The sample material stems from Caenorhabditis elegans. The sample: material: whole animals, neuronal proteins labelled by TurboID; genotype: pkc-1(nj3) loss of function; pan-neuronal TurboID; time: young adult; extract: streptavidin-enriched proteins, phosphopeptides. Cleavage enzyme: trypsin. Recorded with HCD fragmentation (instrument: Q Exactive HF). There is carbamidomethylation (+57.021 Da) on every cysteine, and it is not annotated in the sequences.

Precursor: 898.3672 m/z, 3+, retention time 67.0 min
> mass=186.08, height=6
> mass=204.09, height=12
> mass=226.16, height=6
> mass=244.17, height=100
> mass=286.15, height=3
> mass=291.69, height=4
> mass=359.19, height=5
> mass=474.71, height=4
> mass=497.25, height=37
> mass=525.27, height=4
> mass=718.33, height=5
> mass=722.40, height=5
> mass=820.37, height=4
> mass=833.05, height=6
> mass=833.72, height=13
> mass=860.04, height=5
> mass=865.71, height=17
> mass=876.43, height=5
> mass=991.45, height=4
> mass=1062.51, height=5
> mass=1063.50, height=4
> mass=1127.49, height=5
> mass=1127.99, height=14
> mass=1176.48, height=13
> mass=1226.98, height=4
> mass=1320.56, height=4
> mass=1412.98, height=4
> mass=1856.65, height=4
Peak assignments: y2 +PK = 244.17, y3 +D = 359.19, y8 = 876.43, y9 +D = 991.45, y10 +A = 1062.51, y12 +EE = 1320.56, b2 +RE = 286.15, b7 = 820.37, b8²⁺ +Q = 474.71, y2-H2O = 226.16, b5-H3PO4 = 497.25, b7-H3PO4 = 722.40, b21-H3PO4²⁺ = 1176.48, precursor-H3PO4³⁺ = 865.71
Likeliest peptide: REAAS[Phospho]PKQS[Phospho]EEEEADETTSVDPK (90%)
Modified residues: phosphorylation on S5 and phosphorylation on S9 | Elemental formula: C102H167N29O52P2 | Theoretical neutral mass: 2692.0790 Da | Stretches of unproven order: R1-E2, A3-K7, S9-E11, E16-V20, P22-K23